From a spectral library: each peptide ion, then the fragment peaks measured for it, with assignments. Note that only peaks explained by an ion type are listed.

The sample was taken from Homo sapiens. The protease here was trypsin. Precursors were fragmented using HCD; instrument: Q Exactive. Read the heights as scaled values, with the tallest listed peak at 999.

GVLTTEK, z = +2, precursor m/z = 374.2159
[129.102,999] "a2"
[591.335,399] "y5"
[478.250,277] "y4"
[147.113,228] "y1"
[377.202,164] "y3"
[157.097,125] "b2"
[130.086,125] "y1-NH3"
[276.155,122] "y2"
[258.145,121] "y2-H2O"
[215.139,69] "int LT"
[197.129,59] "int LT-H2O"
[573.323,53] "y5-H2O"
[187.144,49] "int LT-CO"
Confidence: 0.99

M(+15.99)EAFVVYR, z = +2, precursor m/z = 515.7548
[754.426,999] "y6"
[683.387,865] "y5"
[437.251,696] "y3"
[175.119,595] "y1"
[536.320,554] "y4"
[348.122,463] "b3"
[136.076,382] "Imm-Y"
[277.086,348] "b2"
[120.081,315] "Imm-F"
[249.090,307] "a2"
[883.466,237] "y7"
[483.757,215] "prec-CH4SO^2"
[338.182,173] "y2"
Confidence: 0.99

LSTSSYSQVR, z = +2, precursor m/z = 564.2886
[927.450,999] "y8"
[173.128,859] "a2"
[826.406,847] "y7"
[739.372,708] "y6"
[1014.485,615] "y9"
[652.341,614] "y5"
[201.123,608] "b2"
[489.278,522] "y4"
[175.119,491] "y1"
[555.279,487] "prec-H2O^2"
[183.113,371] "b2-H2O"
[136.076,358] "Imm-Y"
[284.160,332] "b3-H2O"
[274.187,198] "y2"
[171.076,187] "int ST-H2O"
[161.092,109] "int ST-CO"
[189.087,107] "int ST"
Confidence: 0.99

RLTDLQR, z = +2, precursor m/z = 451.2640
[486.267,999] "b4"
[416.261,848] "y3"
[442.751,796] "prec-NH3^2"
[175.119,654] "y1"
[745.419,316] "y6"
[599.351,288] "b5"
[727.409,252] "b6"
[158.092,172] "y1-NH3"
[469.240,157] "b4-NH3"
[632.337,146] "y5"
[699.414,141] "a6"
[157.108,126] "y1-H2O"
[442.260,122] "prec-H2O^2"
[286.151,39] "y2-NH3"
[270.192,33] "b2"
Confidence: 0.99

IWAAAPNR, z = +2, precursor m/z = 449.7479
[599.326,999] "y6"
[528.289,251] "y5"
[175.119,247] "y1"
[272.176,236] "a2"
[785.406,144] "y7"
[159.092,129] "Imm-W"
[300.170,128] "b2"
[457.253,125] "y4"
[386.215,112] "y3"
[369.189,97] "y3-NH3"
Confidence: 0.99